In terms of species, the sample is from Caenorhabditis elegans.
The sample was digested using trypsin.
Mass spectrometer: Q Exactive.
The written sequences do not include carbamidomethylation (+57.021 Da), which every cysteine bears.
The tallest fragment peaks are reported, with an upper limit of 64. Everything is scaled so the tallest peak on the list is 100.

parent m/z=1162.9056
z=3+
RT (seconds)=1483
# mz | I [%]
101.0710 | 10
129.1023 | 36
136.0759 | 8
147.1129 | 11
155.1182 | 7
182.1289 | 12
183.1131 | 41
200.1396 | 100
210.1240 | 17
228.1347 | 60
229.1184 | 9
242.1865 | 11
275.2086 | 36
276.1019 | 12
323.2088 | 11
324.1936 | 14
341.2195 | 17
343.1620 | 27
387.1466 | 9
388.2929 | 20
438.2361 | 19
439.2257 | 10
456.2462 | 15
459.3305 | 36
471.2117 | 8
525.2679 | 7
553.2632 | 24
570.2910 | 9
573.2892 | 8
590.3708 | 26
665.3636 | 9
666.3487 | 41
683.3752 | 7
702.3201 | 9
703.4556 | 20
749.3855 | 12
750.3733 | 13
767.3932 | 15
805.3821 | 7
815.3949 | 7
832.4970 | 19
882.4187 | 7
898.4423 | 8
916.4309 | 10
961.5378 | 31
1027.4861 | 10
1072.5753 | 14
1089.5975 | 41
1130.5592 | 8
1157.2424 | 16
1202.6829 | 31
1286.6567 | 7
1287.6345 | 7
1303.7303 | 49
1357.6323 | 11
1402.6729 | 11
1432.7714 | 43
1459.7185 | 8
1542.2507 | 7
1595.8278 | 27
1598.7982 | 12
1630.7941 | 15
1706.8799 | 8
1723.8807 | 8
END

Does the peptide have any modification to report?
Yes, list oxidation on M15.

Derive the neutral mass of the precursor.
Subtract 1.00728 from the m/z and multiply the result by 3: 3485.695 Da.

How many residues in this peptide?
29 residues long.

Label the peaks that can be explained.
y1 +K (147.1129); y2 +K (275.2086); y3 +L (388.2929); y4 +A (459.3305); y5 +M (590.3708); y6 +L (703.4556); y7 +E (832.4970); y8 +E (961.5378); y9 +Q (1089.5975); y10 +L (1202.6829); y11 +T (1303.7303); y12 +E (1432.7714); y13 +Y (1595.8278); y14 +Q (1723.8807); y23++ (1402.6729); b2 +QV (228.1347); b3 +L (341.2195); b4 +D (456.2462); b5 +N (570.2910); b6 +L (683.3752); b15++ (882.4187); y1-H2O (129.1023); y9-NH3 (1072.5753); y14-NH3 (1706.8799); b2-H2O (210.1240); b3-H2O (323.2088); b3-NH3 (324.1936); b4-H2O (438.2361); b5-NH3 (553.2632); b6-H2O (665.3636); b6-NH3 (666.3487); b7-NH3 (767.3932); b8-NH3 (898.4423); b9-NH3 (1027.4861); b12-NH3 (1357.6323); a1 (101.0710); a2 (200.1396); prec-NH3+++ (1157.2424); int(LD) (229.1184); int(LK) (242.1865); int(M[+15.9949]Q) (276.1019); int(LDN) (343.1620); immonium Y (136.0759)

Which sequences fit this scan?
QVLDNLTMEKSDLEM[+15.9949]QYETLQEELMALKK
Match confidence: 0.98

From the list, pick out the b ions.
b2, b3, b4, b5, b6 and b15.

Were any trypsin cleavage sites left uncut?
2, C-terminal to K10 and K28.